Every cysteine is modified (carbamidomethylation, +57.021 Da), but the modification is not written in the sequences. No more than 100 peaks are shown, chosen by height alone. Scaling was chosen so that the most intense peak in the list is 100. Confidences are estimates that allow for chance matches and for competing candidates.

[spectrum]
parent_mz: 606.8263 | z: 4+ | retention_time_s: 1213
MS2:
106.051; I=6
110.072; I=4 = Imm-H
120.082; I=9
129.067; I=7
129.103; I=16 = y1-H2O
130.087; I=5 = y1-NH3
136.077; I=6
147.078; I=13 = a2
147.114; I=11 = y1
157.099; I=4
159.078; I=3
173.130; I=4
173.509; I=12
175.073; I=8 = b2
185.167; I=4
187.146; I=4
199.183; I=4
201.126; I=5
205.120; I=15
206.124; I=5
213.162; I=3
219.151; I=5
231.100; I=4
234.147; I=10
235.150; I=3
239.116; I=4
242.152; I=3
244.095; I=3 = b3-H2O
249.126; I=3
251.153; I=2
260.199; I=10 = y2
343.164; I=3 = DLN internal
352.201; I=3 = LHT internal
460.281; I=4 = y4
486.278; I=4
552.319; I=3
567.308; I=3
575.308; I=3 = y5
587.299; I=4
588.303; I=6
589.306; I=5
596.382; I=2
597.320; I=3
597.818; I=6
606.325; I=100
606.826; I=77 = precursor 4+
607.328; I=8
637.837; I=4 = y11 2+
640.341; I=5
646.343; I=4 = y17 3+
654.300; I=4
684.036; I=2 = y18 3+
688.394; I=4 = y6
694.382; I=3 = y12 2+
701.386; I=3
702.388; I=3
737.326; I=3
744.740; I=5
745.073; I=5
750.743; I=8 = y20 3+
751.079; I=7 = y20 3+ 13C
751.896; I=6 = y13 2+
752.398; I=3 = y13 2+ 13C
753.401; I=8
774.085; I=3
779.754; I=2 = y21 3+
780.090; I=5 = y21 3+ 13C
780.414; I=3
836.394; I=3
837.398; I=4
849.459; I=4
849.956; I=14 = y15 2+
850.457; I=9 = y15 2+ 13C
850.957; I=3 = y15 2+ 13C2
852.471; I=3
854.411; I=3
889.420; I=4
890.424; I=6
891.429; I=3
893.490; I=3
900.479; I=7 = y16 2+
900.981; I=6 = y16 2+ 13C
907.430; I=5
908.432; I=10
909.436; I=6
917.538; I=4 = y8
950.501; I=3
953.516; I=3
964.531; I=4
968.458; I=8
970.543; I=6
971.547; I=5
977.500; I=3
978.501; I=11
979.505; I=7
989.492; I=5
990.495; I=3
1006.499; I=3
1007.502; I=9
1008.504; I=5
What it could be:
1. SSSLLHTPVDLNNETKLDAEIK (prob. 99%)
PTMs: none
Calculated mass: 2423.2544 Da
Error: +8.9 ppm
Share of listed intensity explained: 36%
Bonds covered: 15 of 21
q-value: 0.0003
Protein's organism: Saccharomyces cerevisiae
Neutral mass: 2423.276 Da
Specificity: one end was not made by the enzyme

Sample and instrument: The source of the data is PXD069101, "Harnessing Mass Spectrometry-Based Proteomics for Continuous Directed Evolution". The origin of the sample is Saccharomyces cerevisiae. Sample details: method: nano C18 LC, Orbitrap Fusion DDA, label-free. The digestion used trypsin. Fragmentation was done with HCD.